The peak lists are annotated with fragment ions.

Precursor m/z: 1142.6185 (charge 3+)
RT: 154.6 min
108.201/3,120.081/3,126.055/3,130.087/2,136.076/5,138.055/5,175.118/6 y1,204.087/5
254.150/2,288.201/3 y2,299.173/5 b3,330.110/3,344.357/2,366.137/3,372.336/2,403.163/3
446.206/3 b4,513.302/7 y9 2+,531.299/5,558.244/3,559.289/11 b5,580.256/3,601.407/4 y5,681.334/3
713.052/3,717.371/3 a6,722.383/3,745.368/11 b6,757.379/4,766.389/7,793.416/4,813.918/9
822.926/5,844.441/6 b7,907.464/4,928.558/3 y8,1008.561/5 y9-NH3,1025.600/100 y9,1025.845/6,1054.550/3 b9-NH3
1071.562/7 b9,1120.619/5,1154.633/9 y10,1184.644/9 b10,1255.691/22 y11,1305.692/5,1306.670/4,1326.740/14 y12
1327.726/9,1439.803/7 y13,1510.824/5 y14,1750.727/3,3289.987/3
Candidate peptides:
- AVQM[Oxidation]LWVNLIMDTLASLALATEPPTESLLLR [very high, 99%]
Modifications: oxidation on M4; Formula: C154H257N37O46S2; Calculated monoisotopic mass: 3424.8350 Da; Precursor mass error: -0.4 ppm; Bond coverage: 17 of 30; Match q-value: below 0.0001; Protein: Plasma membrane calcium-transporting ATPase 1 (Atp2b1, G5E829)

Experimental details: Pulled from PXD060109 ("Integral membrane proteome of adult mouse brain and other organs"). organism=Mus musculus. Sample conditions: genotype: wild type; material: forebrain; extract: integral membrane fraction (carbonate-extracted); time: adult. Protease used: trypsin.